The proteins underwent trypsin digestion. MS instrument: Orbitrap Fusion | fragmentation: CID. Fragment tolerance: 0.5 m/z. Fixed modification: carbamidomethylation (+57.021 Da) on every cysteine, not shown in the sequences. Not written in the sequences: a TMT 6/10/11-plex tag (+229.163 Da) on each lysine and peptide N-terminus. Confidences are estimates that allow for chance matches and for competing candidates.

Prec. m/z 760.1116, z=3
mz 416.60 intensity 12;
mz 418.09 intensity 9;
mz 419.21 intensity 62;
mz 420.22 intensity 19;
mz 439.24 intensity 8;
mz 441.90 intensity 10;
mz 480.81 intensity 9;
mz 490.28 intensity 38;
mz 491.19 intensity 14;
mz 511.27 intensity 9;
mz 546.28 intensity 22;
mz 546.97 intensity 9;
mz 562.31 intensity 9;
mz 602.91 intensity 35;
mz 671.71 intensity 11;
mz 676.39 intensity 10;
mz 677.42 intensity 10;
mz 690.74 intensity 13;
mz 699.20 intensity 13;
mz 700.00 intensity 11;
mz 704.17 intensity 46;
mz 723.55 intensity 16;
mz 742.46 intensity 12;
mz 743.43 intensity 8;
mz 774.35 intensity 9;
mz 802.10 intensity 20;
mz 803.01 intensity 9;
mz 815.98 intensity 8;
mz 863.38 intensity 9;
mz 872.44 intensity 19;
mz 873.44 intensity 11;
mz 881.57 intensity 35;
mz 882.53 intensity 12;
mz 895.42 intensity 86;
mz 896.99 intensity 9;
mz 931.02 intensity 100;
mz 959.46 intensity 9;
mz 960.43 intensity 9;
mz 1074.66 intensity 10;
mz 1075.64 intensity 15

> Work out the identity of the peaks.
| m/z | ion |
|---|---|
| 419.21 | y3 |
| 490.28 | y4 |
| 676.39 | y5 |
| 872.44 | y7 |
| 959.46 | y8 |
| 1074.66 | y9 |
| 511.27 | b3 |
| 723.55 | b5 |
| 881.57 | b7 |
| 546.28 | b9(2+) |
| 602.91 | b10(2+) |
| 704.17 | b12(2+) |
| 802.10 | b14(2+) |
| 895.42 | b15(2+) |
| 931.02 | b16(2+) |
| 420.22 | y3 M+1 |
| 491.19 | y4 M+1 |
| 873.44 | y7 M+1 |
| 882.53 | b7 M+1 |

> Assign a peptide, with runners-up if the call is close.
LPALVASPLLDSPVWAPFR
Conf.: 0.99

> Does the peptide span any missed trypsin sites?
No missed cleavages.

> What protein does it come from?
Helicase ATP-binding domain-containing protein (PAPYR_4963, A0ABQ8UIV7), residues 1261 to 1279.